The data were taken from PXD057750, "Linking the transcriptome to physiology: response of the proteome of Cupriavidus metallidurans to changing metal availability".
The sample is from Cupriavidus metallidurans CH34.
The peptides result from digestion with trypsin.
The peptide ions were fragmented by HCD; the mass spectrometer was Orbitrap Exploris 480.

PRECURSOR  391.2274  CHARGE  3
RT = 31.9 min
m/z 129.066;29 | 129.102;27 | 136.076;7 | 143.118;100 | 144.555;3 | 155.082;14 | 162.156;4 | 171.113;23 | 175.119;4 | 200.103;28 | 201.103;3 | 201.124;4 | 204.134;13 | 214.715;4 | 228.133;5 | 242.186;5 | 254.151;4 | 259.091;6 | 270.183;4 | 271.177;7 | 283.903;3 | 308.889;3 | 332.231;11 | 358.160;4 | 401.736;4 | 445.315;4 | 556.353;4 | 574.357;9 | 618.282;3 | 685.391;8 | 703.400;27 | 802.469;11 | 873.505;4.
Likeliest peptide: AVGAAVEELK[Carbamidomethyl]K
ID confidence: 60%
Other contenders: AVGAAVEELKK[Carbamidomethyl] (prob. 15%)
Too few site-determining ions to place the modification firmly.
Peak annotations under the best match:
internal-GA	129.066
y_1-H2O	129.102
a_2	143.118
b_2	171.113
internal-GAA	200.103
b_3	228.133
internal-EE	259.091
y_2	332.231
internal-VEE	358.160
y_6^2+	401.736
y_3	445.315
y_4-H2O	556.353
y_4	574.357
y_5-H2O	685.391
y_5	703.400
y_6	802.469
y_7	873.505